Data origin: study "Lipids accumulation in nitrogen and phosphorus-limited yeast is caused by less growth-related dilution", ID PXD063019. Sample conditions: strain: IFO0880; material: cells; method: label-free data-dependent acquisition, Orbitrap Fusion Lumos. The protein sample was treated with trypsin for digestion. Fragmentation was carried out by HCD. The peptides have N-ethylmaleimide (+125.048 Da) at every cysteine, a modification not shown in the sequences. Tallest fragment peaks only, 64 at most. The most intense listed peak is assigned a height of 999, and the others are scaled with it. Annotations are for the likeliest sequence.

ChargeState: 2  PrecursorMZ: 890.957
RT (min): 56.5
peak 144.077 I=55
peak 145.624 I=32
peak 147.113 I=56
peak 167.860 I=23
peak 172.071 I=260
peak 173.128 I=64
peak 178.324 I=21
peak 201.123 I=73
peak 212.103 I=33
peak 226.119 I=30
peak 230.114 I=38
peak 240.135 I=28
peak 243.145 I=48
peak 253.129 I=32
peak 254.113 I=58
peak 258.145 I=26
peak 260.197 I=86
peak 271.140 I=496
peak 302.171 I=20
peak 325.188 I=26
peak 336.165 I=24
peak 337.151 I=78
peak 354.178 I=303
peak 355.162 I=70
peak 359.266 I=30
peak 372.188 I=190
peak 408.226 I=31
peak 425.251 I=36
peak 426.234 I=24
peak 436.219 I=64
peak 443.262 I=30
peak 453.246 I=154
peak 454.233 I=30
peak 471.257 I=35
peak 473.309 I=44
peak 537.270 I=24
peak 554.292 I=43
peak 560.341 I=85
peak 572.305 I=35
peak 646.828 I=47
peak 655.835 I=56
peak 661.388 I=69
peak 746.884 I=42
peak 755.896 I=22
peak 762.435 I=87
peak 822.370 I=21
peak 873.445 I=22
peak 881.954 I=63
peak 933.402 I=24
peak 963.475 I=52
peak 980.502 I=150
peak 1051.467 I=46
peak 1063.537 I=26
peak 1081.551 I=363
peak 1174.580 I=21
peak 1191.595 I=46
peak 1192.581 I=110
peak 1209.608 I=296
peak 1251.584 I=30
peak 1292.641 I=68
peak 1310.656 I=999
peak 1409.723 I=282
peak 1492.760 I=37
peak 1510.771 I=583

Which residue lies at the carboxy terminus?
K (lysine).

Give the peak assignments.
147.113: y1; 260.197: y2; 359.266: y3; 473.309: y4; 560.341: y5; 661.388: y6; 762.435: y7; 980.502: y8; 1081.551: y9; 1209.608: y10; 1310.656: y11; 655.835: y11^2+; 1409.723: y12; 1510.771: y13; 755.896: y13^2+; 172.071: b2; 271.140: b3; 372.188: b4; 471.257: b5; 572.305: b6; 963.475: y8-NH3; 1063.537: y9-H2O; 1191.595: y10-H2O; 1192.581: y10-NH3; 1292.641: y11-H2O; 646.828: y11-H2O^2+; 1492.760: y13-H2O; 746.884: y13-H2O^2+; 253.129: b3-H2O; 254.113: b3-NH3; 354.178: b4-H2O; 355.162: b4-NH3; 453.246: b5-H2O; 454.233: b5-NH3; 554.292: b6-H2O; 144.077: a2; 243.145: a3; 443.262: a5; 881.954: p-H2O^2+; 173.128: internal VT-CO; 201.123: internal VT; 212.103: internal TQ-H2O; 230.114: internal TQ; 240.135: internal GVT-H2O; 258.145: internal GVT; 302.171: internal TVT

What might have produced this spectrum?
NGVTVTQTW(+31.99)TTSNVLK, probable, 90%

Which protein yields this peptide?
Voltage-dependent ion-selective channel (Rt10032_c13g4990, A0A511KKS7, Rhodotorula toruloides), residues 82 to 97; the same sequence is also encoded elsewhere (other genes: 2).

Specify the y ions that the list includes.
y1, y2, y3, y4, y5, y6, y7, y8, y9, y10, y11, y12 and y13.

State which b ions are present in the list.
b2, b3, b4, b5 and b6.

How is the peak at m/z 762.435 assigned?
It is y7 at m/z 762.435: the last 7 residues (TTSNVLK), charge 1+.